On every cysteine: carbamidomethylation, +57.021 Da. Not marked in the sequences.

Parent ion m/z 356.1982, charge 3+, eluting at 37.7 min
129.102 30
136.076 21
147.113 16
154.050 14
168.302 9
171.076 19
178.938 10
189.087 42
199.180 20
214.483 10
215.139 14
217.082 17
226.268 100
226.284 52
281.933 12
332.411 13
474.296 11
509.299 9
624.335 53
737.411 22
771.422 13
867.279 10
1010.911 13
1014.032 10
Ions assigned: 147.113 y1, 624.335 y5, 737.411 y6, 217.082 b2, 129.102 y1-H2O, 189.087 a2, 136.076 imm Y
Proposed peptides: {"SEILDAYKK": "99%"}
Modifications: none | Chemical formula: C48H79N11O16 | Theoretical neutral mass: 1065.5706 Da | Matched intensity: 37% | Bond coverage: 4 of 8 | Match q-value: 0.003 | Protein: Small ribosomal subunit protein uS7c (rps7, P48267) | Position in protein: 123-131 | Species: Chlamydomonas reinhardtii | Observed mass: 1065.573 Da | Order taken from the database: S1-E2, D5-K8

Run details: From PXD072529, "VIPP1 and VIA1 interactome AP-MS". The study covers Synechocystis sp. PCC 6803 and Chlamydomonas reinhardtii. The study identifies interaction partners of the chloroplast protein VIA1 and the thylakoid remodelling factor VIPP1, using FLAG and anti-VIPP1 co-immunoprecipitation with mass spectrometry in Chlamydomonas reinhardtii under standard and high light, in wild type and via1 backgrounds, with bead-only or untagged controls. A FLAG IP of a tagged VIA1 ortholog in Synechocystis sp. PCC 6803 tests conservation. Enzymatic digestion was performed using trypsin. The spectra were recorded with HCD fragmentation.